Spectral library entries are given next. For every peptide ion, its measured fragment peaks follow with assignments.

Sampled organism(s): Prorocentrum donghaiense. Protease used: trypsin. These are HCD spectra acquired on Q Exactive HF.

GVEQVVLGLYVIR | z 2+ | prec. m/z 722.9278
101.07	17	imm(Q)
102.06	10	imm(E)
120.08	35	?
122.32	2	?
129.07	12	?
129.10	64	a2
130.09	3	?
136.08	14	imm(Y)
143.08	3	?
143.12	4	internal LG-28
147.08	10	?
147.11	6	?
157.10	42	b2
159.09	5	?
171.11	4	internal LG
171.15	3	?
175.12	32	y1
182.13	3	?
183.11	3	?
183.15	4	?
185.17	3	internal VL-28
187.14	4	?
192.57	2	?
200.14	3	internal QV-28
211.15	8	?
212.10	4	?
213.16	2	internal VL
215.14	3	?
228.13	14	internal QV
229.12	3	internal VE
240.10	40	internal EQ-18
256.16	4	?
258.11	44	internal EQ
258.14	4	?
271.14	3	?
271.17	3	y2-17
285.16	3	?
286.14	15	b3
288.20	10	y2
292.53	2	?
295.32	2	?
300.16	3	?
303.16	10	?
304.37	10	?
310.18	3	?
311.17	3	?
312.16	4	?
334.18	4	internal GLY
337.85	2	?
339.16	17	?
339.20	11	?
340.15	3	?
357.17	11	internal VEQ
367.20	10	?
379.16	3	?
385.21	4	?
387.27	9	y3
396.19	5	b4-18
411.22	3	?
414.19	13	b4
433.24	4	internal GLYV
438.23	4	?
450.23	2	?
468.24	9	?
480.28	4	?
485.27	9	a5
495.25	3	b5-18
496.24	4	b5-17
513.27	16	b5
550.33	16	y4
612.34	4	?
663.42	15	y5
720.44	90	y6
814.33	5	?
833.36	4	?
833.52	71	y7
932.59	100	y8
934.50	3	?
1027.45	3	?
1031.65	49	y9
1159.71	15	y10
Estimated probability: 0.99

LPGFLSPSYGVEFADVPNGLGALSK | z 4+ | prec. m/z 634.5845
102.06	19	imm(E)
103.05	3	?
110.07	7	?
113.77	3	?
115.09	5	?
120.08	100	imm(F)
123.63	3	?
129.10	36	y1-18
136.06	5	?
136.08	81	imm(Y)
143.12	4	internal GL-28
147.11	5	y1
155.08	6	internal PG
157.10	13	internal GV
169.13	3	?
171.11	3	internal GL
171.15	13	?
173.13	6	?
183.11	5	?
185.17	5	?
187.07	5	internal AD
187.11	13	?
191.12	8	internal FA-28
199.14	6	?
201.12	6	y4-17(2+)
203.93	3	?
212.10	15	internal PN
219.11	8	internal FA
229.12	6	internal VE
231.11	6	?
234.14	19	y2
249.12	12	?
254.15	6	?
259.11	4	?
269.12	7	internal PNG
286.14	5	internal GVE
302.15	17	internal PGF
304.36	7	?
304.40	5	?
330.14	6	?
334.14	30	internal FAD
337.18	13	?
338.19	4	?
347.23	7	y3
354.21	5	?
387.23	4	a4
405.22	5	?
415.23	8	b4
417.18	4	?
445.17	6	?
463.18	3	internal EFAD
475.29	34	y5
484.25	11	?
493.24	5	?
502.27	4	internal PGFLS
528.32	6	b5
531.29	6	?
597.34	7	b6-18
615.35	13	b6
645.39	26	y7
682.35	6	?
727.40	5	?
759.44	23	y8
760.43	7	?
781.41	20	b8-18
784.42	6	?
799.43	17	b8
839.45	13	y9-17
856.49	72	y9
869.57	5	?
925.47	8	?
962.50	4	b9
1019.52	24	b10
1067.54	6	?
1118.57	5	b11
1247.61	8	b12
Estimated probability: 0.98